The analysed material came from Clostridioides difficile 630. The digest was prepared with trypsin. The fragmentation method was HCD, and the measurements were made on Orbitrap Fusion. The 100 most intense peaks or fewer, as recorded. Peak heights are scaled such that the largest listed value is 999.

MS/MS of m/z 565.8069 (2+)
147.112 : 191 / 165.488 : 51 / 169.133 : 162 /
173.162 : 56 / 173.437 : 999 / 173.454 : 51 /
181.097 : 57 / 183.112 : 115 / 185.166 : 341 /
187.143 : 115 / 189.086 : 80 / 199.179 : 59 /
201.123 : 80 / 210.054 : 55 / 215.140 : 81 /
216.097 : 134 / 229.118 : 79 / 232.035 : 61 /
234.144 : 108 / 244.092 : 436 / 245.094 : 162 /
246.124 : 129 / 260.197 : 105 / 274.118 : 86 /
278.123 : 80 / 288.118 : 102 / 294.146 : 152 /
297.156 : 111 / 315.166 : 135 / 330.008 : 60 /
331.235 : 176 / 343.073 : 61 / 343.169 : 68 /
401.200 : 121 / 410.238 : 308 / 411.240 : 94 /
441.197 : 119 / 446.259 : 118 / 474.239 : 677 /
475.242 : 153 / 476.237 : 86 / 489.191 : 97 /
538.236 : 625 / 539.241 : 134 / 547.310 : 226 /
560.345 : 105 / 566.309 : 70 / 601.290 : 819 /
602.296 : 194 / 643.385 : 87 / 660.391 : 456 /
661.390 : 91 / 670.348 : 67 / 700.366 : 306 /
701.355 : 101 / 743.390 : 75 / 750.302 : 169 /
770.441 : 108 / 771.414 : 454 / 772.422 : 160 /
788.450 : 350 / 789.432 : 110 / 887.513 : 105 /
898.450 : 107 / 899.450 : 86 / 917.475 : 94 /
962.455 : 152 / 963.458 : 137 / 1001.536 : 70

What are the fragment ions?
- 147.112: y1
- 260.197: y2
- 331.235: y3
- 446.259: y4
- 547.310: y5
- 660.391: y6
- 788.450: y7
- 887.513: y8
- 244.092: b3
- 770.441: y7-18
- 771.414: y7-17
- 216.097: a3
- 288.118: int TDA
- 401.200: int LTDA
- 245.094: b3+i
- 661.390: y6+i
- 772.422: y7-17+i

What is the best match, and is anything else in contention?
GGEVQLTDALK
Conf.: 0.99

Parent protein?
UTP--glucose-1-phosphate uridylyltransferase (gtaB1, Q180Y5), residues 226 to 236.